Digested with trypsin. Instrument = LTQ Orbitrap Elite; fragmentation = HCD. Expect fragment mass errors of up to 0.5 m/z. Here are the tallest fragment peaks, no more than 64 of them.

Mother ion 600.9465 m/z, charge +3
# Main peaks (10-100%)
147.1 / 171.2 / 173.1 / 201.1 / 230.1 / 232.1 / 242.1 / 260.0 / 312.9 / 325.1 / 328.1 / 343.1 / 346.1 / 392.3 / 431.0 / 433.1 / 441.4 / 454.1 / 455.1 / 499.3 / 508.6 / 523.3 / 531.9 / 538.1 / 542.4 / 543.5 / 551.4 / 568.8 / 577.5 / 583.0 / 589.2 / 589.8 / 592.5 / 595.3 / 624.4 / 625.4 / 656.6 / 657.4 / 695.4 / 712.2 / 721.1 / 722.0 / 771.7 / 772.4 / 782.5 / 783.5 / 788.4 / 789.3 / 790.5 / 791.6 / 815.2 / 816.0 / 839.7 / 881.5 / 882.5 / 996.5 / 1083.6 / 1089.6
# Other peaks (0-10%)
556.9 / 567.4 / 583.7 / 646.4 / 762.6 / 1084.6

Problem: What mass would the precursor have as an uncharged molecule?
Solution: Evaluating 3 × (m/z − 1.00728) gives 1799.818 Da.

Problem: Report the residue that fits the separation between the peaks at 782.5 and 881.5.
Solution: Gap: 99.0 | Match: valine (V) | Residue mass: 99.1

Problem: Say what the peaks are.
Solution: 147.1 -> y1, 173.1 -> b2, 232.1 -> a3, 260.0 -> b3, 312.9 -> y5^2+, 343.1 -> b4-H2O, 441.4 -> y8^2+, 523.3 -> y4, 542.4 -> y10^2+, 589.2 -> b12^2+, 595.3 -> p-H2O^3+, 624.4 -> y5, 656.6 -> y12^2+, 695.4 -> y6, 721.1 -> y13^2+, 771.7 -> y14^2+, 782.5 -> y7, 783.5 -> y7 isotope, 815.2 -> y15^2+, 881.5 -> y8, 996.5 -> y9, 1083.6 -> y10, 1084.6 -> y10 isotope

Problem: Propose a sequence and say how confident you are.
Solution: DGSTEDLSDVSATGYRK (prob. 99%)

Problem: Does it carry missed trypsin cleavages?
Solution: The count is 1, after R16.

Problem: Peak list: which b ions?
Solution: b2, b3 and b12.